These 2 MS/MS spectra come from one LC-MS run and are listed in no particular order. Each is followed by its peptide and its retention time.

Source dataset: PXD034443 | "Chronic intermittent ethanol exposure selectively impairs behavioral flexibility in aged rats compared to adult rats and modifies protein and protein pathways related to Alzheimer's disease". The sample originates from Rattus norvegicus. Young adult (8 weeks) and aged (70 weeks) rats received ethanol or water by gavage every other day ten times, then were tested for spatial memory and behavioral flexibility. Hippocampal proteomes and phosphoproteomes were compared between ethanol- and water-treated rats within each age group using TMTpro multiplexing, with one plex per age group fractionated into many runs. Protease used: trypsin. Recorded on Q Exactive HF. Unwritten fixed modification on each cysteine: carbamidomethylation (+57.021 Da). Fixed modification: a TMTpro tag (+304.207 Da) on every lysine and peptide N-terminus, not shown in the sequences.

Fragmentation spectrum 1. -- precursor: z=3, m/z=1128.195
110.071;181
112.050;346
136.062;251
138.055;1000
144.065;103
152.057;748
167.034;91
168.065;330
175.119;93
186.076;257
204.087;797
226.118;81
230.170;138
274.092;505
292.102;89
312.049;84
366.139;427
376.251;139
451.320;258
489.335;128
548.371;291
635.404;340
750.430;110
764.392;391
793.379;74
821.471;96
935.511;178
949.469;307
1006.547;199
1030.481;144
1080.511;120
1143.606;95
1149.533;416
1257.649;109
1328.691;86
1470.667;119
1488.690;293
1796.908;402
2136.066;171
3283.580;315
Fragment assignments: {"451.32": "y_1 +K", "548.37": "y_2 +P", "635.40": "y_3 +S", "750.43": "y_4 +D", "821.47": "y_5 +A", "935.51": "y_6 +N", "1006.55": "y_7 +A", "1143.61": "y_8 +H", "1257.65": "y_10 +GG", "1328.69": "y_11 +A", "1796.91": "y_15", "2136.07": "y_18 +PQN", "376.25": "b_1 +A", "489.34": "b_2 +L", "764.39": "b_4 +CD", "949.47": "b_6 +GQ", "1080.51": "b_7 +M", "1149.53": "b_8-H3PO4", "1488.69": "b_11-H3PO4", "226.12": "internal-PQ", "110.07": "immonium H"}
Best hit: ALCDGQMS(+79.97)PQNPLEEAGGHANADSPK
Certainty: confident
Not ruled out: n/a
Recorded at 85.1 min

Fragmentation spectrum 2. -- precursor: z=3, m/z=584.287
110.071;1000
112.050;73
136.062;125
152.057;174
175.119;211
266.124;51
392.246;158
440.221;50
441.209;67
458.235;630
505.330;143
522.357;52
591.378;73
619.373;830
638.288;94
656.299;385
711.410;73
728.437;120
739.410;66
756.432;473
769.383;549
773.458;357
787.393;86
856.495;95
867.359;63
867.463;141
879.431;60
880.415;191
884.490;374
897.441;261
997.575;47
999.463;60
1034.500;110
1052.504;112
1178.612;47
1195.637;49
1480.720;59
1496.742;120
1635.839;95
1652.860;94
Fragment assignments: {"175.12": "y_1 +R", "458.24": "y_4 +PGE", "867.36": "y_7 +IES(+79.97)", "392.25": "b_1 +S", "505.33": "b_2 +I", "619.37": "b_3 +N", "756.43": "b_4 +H", "884.49": "b_5 +Q", "997.58": "b_6 +I", "440.22": "y_4-H2O", "441.21": "y_4-NH3", "656.30": "y_6-H3PO4", "769.38": "y_7-H3PO4", "897.44": "y_8-H3PO4", "1034.50": "y_9-H3PO4", "739.41": "b_4-NH3", "867.46": "b_5-NH3", "1195.64": "b_8-H3PO4", "591.38": "a_3", "728.44": "a_4", "856.50": "a_5", "266.12": "internal-HQ", "110.07": "immonium H"}
Best hit: SINHQIES(+79.97)PGER
Certainty: confident
Not ruled out: n/a
Recorded at 41.6 min